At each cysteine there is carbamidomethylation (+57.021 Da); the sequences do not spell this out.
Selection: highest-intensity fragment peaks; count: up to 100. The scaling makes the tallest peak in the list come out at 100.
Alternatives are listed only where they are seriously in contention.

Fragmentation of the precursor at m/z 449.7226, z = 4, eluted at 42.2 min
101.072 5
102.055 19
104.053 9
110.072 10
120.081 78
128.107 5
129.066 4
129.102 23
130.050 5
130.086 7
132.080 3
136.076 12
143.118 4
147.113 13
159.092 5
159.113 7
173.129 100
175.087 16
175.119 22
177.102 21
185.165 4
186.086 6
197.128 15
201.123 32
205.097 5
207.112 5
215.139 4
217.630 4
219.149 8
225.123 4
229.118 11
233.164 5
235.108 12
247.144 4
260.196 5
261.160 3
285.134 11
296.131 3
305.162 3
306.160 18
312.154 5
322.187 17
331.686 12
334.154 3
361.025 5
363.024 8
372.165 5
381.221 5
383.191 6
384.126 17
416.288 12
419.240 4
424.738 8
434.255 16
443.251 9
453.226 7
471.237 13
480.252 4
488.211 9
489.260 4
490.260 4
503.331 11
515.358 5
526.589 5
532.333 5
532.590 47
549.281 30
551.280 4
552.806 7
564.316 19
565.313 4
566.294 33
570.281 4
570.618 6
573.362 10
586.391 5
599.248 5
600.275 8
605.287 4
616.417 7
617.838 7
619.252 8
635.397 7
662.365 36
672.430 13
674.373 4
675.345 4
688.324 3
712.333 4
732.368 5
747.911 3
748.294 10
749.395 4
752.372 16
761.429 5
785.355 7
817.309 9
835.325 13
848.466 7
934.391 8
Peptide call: SLSREDMESVLDKMR
Est. probability: 0.99
Formula: C72H126N22O27S2
Explained intensity: 36%
Bonds covered: 11 of 14
Protein: Signal recognition particle receptor subunit alpha (SRPRA, P08240)
Order taken from the database: S3-D6
Identified fragments: a2 (173.13); y13(3+) (532.59); y5 (662.37); b2 (201.12); y4 (549.28); y1 (175.12); imm. E (102.06); y2 (306.16); y3 (434.26); y5(2+) (331.69); imm. M (104.05); int. SRED (488.21); y7(2+) (424.74); y7 (848.47); y14(3+) M+1 (570.62); y6 (761.43); y6(2+) (381.22); y8-H2O(2+) (480.25); y14(3+) (570.28); y8(2+) (489.26); y3(2+) (217.63); b6 (688.32)

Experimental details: Material from Homo sapiens was analysed. Protein cleavage by trypsin. Acquired with HCD fragmentation.